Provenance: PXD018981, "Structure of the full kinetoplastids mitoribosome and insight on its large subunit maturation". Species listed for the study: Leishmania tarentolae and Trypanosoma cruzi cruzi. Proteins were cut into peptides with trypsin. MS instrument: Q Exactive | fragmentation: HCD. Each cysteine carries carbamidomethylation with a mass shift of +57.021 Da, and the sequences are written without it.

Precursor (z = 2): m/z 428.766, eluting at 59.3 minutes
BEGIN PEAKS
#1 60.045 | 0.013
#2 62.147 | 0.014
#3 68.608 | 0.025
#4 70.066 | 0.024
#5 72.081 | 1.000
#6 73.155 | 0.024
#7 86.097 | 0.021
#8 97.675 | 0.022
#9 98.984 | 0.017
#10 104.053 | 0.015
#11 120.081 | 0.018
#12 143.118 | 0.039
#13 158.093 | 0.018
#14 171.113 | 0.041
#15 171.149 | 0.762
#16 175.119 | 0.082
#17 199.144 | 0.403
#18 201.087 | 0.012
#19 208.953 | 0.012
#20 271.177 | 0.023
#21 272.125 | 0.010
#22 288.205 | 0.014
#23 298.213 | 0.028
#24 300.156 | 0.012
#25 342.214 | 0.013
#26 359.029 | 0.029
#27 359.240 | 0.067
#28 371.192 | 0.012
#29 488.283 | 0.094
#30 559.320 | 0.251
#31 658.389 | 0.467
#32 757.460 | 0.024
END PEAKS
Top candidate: VVVDGLVR [40%]; else VVLEQIR [35%]; else VVLADALR [15%]
Measured neutral mass: 855.517 Da
Fragment matches, assuming the first:
- 72.08: Imm-V
- 86.10: Imm-L/I
- 143.12: internal GL-CO
- 158.09: y1-NH3+
- 171.11: internal GL
- 171.15: a2+
- 175.12: y1+
- 199.14: b2+
- 272.13: internal VDG
- 298.21: b3+
- 371.19: internal VVDG
- 559.32: y5+
- 658.39: y6+
- 757.46: y7+